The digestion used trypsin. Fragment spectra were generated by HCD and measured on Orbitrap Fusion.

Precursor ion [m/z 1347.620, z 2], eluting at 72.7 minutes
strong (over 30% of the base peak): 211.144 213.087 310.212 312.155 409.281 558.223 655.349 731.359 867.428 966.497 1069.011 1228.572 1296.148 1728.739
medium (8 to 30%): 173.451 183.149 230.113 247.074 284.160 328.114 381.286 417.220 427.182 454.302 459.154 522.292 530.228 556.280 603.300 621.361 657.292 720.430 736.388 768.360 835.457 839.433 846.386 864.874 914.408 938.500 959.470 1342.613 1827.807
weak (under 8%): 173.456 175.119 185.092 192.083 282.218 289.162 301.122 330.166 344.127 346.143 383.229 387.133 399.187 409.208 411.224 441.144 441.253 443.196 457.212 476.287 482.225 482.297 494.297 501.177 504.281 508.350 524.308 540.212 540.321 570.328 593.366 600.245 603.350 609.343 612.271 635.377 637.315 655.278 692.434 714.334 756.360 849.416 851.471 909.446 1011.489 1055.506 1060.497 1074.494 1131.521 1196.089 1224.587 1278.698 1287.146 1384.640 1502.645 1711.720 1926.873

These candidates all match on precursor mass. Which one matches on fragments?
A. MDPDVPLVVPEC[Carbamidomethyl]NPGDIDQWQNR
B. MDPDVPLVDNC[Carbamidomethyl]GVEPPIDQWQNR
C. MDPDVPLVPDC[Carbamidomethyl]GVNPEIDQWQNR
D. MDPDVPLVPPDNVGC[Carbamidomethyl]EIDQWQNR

The answer is A, MDPDVPLVVPEC[Carbamidomethyl]NPGDIDQWQNR.

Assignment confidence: 0.99
Peaks accounted for:
175.119 y1
289.162 y2
417.220 y3
603.300 y4
731.359 y5
846.386 y6
959.470 y7
1074.494 y8
1131.521 y9
1228.572 y10
1342.613 y11
1502.645 y12
1728.739 y14
864.874 y14^2
1827.807 y15
914.408 y15^2
1926.873 y16
1069.011 y18^2
1224.587 y21^2
247.074 b2
344.127 b3
459.154 b4
558.223 b5
655.278 b6
768.360 b7
867.428 b8
966.497 b9
714.334 y5-NH3
1711.720 y14-NH3
1060.497 y18-NH3^2
441.144 b4-H2O
540.212 b5-H2O
849.416 b8-H2O
530.228 a5
839.433 a8
938.500 a9
183.149 PL-CO internal
185.092 DP-CO internal
211.144 PL internal
213.087 DP internal
310.212 VPL internal
312.155 PDV internal
328.114 DPD internal
387.133 PEC[Carbamidomethyl] internal
409.208 PDVP internal
409.281 VPLV internal
427.182 DPDV internal
501.177 PEC[Carbamidomethyl]N internal
522.292 PDVPL internal
621.361 PDVPLV internal
635.377 PLVVPE internal